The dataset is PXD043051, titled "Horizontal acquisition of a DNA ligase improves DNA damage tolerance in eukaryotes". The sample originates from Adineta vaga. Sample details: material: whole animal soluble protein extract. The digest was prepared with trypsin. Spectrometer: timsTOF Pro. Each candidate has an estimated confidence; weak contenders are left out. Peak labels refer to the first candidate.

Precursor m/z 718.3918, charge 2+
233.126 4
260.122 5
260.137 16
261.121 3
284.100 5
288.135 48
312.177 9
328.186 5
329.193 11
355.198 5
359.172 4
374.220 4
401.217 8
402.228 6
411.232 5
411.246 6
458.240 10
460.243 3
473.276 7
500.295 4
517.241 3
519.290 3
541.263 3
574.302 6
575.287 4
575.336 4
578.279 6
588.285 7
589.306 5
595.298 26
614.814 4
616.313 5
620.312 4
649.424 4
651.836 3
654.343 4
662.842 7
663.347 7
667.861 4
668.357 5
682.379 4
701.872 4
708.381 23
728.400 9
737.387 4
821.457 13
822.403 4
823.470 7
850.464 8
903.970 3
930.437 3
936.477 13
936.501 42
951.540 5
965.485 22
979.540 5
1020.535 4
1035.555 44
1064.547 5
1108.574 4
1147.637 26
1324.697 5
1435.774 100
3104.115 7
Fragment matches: 260.137 a2, 288.135 b2, 328.186 internal-IVD, 329.193 y3, 401.217 b3, 402.228 y7-H2O++, 411.232 y7++, 458.240 y4, 460.243 y8-NH3++, 500.295 b4, 578.279 y5-NH3, 595.298 y5, 667.861 y11++, 668.357 y11++ isotope, 708.381 y6, 728.400 b6, 821.457 y7, 823.470 b7-H2O, 936.501 y8, 1035.555 y9, 1435.774 parent
Best hit: TWIVDLLHEPGR
Probability: 99%
Modifications: none; Theoretical neutral mass: 1434.7619 Da; Backbone bonds with an ion: 9 of 11; Precursor neutral mass: 1434.769 Da